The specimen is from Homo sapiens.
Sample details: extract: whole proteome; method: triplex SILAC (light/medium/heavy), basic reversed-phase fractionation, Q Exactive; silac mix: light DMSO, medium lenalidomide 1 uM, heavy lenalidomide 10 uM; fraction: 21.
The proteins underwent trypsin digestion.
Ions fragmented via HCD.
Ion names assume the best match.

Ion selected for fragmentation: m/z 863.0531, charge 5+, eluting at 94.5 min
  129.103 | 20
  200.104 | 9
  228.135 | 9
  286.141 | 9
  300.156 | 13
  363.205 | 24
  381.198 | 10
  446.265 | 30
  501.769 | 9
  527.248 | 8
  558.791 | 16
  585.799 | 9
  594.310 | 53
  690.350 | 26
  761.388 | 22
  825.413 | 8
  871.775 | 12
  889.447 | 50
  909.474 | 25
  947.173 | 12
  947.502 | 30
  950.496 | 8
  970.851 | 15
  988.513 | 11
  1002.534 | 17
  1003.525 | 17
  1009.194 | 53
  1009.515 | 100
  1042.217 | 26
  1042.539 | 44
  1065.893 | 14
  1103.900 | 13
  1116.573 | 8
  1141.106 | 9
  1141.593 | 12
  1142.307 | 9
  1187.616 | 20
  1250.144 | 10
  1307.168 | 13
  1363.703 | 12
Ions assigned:
446.265: y4+
950.496: y8+
1307.168: y23++
871.775: y23+++
1363.703: y24++
909.474: y24+++
947.173: y25+++
970.851: y26+++
1009.194: y27+++
1042.217: y28+++
1065.893: y29+++
1103.900: y30+++
1141.593: y31+++
363.205: b3+
690.350: b6+
761.388: b7+
381.198: b7++
889.447: b8+
1002.534: b9+
501.769: b9++
1116.573: b10+
558.791: b10++
1187.616: b11+
594.310: b11++
129.103: y1-H2O+
585.799: b11-NH3++
200.104: internal AQ
228.135: internal LN
286.141: internal AVD
300.156: internal DAL
527.248: internal PTEAQ
947.502: y25+++ isotope
Best match: KYAPTEAQLNAVDALIDSMSLAKKDEKTDTLEDLFPTTK, probability 90%
Mods: none; Elemental formula: C189H308N46O66S; Monoisotopic mass: 4310.1879 Da; Backbone bonds with an ion: 14 of 38; Protein: X-ray repair cross-complementing protein 5 (XRCC5, P13010); Protein positions: 443-481; Organism: Homo sapiens; Neutral mass: 4310.229 Da; Order not shown by the fragments: K1-A3, P4-E6, D17-L31, E32-F35, P36-K39